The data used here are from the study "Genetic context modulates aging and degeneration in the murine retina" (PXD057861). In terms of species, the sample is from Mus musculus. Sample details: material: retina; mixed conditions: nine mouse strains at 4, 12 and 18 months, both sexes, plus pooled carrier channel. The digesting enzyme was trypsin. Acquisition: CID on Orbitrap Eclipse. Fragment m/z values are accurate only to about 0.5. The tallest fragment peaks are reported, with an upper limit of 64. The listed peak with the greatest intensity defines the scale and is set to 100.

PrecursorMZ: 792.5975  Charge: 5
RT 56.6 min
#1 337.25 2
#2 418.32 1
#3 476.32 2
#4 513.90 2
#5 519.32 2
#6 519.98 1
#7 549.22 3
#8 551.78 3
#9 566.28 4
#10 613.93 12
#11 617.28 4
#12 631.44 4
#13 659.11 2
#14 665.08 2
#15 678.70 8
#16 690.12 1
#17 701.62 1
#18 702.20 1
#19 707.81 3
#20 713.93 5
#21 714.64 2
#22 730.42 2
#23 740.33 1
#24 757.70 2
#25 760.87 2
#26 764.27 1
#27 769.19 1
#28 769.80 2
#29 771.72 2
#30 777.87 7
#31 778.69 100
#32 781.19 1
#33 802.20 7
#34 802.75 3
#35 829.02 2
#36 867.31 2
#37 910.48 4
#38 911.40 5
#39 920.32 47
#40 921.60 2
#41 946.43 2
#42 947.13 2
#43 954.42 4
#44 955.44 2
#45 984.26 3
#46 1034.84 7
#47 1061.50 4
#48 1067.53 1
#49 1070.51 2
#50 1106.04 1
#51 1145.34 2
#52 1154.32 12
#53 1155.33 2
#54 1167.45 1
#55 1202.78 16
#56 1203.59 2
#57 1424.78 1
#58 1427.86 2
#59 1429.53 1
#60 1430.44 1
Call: (+304.21)-K(+304.21)C(+57.02)EAEEAEPPAATQPQTSETQISHLPESER
Conf.: confident, 99%
Other possibilities: none close
Mass error: -0.0 ppm | Share of listed intensity explained: 68% | Bonds covered: 8 of 29
Peak assignments:
613.93 b5^2 or y16^3
617.28 y5
678.70 b6^2
778.69 b8^2
802.20 y22^3
920.32 y16^2
946.43 b12^2
954.42 y8
955.44 y8 isotope
984.26 y17^2
1034.84 y18^2
1154.32 y21^2
1202.78 y22^2